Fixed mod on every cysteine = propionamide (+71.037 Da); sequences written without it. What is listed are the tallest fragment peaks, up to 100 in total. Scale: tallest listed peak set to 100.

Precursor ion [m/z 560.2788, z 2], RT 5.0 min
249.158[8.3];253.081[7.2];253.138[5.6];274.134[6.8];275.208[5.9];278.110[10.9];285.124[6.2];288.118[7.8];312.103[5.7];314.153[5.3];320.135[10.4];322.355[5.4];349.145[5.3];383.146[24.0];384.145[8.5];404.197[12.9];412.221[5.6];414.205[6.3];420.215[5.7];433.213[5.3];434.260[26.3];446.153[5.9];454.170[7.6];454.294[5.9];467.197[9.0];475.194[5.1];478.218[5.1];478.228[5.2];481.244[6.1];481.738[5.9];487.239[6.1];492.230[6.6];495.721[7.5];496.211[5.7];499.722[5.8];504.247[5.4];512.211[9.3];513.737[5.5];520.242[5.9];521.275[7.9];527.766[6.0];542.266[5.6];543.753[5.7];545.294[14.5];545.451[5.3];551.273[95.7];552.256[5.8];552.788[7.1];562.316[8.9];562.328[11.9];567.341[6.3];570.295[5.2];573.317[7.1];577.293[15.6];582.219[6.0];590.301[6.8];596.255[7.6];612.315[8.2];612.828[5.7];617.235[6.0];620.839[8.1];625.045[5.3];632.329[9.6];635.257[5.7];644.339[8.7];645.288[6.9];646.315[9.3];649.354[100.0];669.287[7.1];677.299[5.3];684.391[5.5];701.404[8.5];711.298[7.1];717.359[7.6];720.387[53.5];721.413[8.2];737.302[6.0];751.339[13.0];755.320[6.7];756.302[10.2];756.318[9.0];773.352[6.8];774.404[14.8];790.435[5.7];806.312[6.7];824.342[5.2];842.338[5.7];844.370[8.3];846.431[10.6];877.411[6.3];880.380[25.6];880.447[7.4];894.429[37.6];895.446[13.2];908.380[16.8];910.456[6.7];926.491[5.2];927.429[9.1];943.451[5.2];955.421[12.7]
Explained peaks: y4 434.260, b4-NH3 454.170, y9-H2O++ 487.239, y5-NH3 545.294, precursor-H2O++ 551.273, y5 562.316, y6-NH3 632.329, y6 649.354, y7 720.387, b7-H2O 755.320, b7-NH3 756.302, b8-H2O 842.338, y8-NH3 877.411, y8 894.429, b9-H2O 955.421
Candidates:
1) QPCASQSSLK 99%
Modifications: only the fixed ones
Chemical formula: C45H78N14O17S
Calculated monoisotopic mass: 1118.5390 Da
Mass error: +3.6 ppm
Matched intensity: 38%
Bond coverage: 5 of 9
Neutral mass: 1118.543 Da

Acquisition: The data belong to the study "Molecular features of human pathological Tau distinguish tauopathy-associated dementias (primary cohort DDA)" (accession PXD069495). Sample organism: Homo sapiens. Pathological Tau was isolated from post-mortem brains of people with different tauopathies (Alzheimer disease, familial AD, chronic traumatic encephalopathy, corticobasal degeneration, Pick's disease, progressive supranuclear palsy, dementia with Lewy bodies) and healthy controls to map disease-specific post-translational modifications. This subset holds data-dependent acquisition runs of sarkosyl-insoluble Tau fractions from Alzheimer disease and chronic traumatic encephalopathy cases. The sample: material: cerebral cortex; clinical group: chronic traumatic encephalopathy; extract: sarkosyl-insoluble fraction. Digestion protease: trypsin. The spectra were recorded on timsTOF Pro.